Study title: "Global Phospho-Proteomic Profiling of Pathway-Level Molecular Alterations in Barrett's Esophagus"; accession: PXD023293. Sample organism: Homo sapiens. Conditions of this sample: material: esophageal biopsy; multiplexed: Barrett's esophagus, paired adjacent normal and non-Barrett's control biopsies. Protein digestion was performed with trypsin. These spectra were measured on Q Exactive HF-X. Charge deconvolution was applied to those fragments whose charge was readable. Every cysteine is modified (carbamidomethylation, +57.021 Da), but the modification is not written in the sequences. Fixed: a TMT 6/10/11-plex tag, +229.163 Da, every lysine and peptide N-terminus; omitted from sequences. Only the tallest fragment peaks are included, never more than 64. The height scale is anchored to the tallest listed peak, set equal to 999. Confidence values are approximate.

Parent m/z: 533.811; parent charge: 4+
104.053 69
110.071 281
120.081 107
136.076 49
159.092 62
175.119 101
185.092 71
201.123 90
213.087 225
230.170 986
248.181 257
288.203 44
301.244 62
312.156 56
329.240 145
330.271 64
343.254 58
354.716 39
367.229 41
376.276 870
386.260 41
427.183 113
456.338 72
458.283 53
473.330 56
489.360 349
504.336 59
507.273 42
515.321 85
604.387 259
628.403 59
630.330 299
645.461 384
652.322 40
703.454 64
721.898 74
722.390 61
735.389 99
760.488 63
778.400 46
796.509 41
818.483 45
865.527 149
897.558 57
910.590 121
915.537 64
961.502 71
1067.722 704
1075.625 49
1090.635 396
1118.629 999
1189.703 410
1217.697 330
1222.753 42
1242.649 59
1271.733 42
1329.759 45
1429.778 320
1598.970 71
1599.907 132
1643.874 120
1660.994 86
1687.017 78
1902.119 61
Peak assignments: 376.276 = y1; 489.360 = y2; 604.387 = y3; 703.454 = y4; 818.483 = y5; 915.537 = y6; 329.240 = b1; 458.283 = b2; 630.330 = b4; 1118.629 = b6; 1217.697 = b7; 1429.778 = b9; 1643.874 = b11; 1599.907 = y10-H2O; 301.244 = a1; 1090.635 = a6; 1189.703 = a7; 312.156 = internal-VPD; 427.183 = internal-PDVD; 104.053 = M immonium; 230.170 = intact tag
Best candidate: VEGDMKVPDVDIK (confidence 0.99)
Molecular formula: C86[13C]12H165N18[15N]3O28S | Theoretical neutral mass: 2131.2167 Da | Bond coverage: 10 of 12 | Protein: Neuroblast differentiation-associated protein AHNAK (AHNAK, Q09666) | Location: 3116-3128